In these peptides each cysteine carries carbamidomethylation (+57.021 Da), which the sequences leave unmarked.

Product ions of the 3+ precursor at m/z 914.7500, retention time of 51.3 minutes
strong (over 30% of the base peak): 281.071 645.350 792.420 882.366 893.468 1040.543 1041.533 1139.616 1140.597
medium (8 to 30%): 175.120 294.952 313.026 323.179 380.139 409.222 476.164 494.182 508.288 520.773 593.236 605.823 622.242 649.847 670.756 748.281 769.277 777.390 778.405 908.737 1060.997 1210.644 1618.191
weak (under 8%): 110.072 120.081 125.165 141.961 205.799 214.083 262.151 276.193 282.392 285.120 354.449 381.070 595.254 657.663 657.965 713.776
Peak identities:
110.07: immonium H
120.08: immonium F
175.12: y1
262.15: y2
323.18: y5²⁺
409.22: y3
494.18: b4-NH3
508.29: y4
520.77: y8²⁺
605.82: y10²⁺
622.24: b5-NH3
645.35: y5
792.42: y6
893.47: y7
1040.54: y8
1139.62: y9
1210.64: y10
Suggested sequence: CHVNQMLSDTDGSSAVFTFHVFSR
Conf.: very likely
Not ruled out: none found
Modifications: only the fixed ones
Molecular formula: C118H176N34O38S2
Error: -1.6 ppm
Cleavages seen: 10 of 23
From protein: Protein furry homolog-like (FRYL, O94915)
Residues: 2689-2712
Measured neutral mass: 2741.228 Da

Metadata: The sample was obtained from Homo sapiens. Peptides were produced with trypsin as the protease. The fragments were produced by HCD.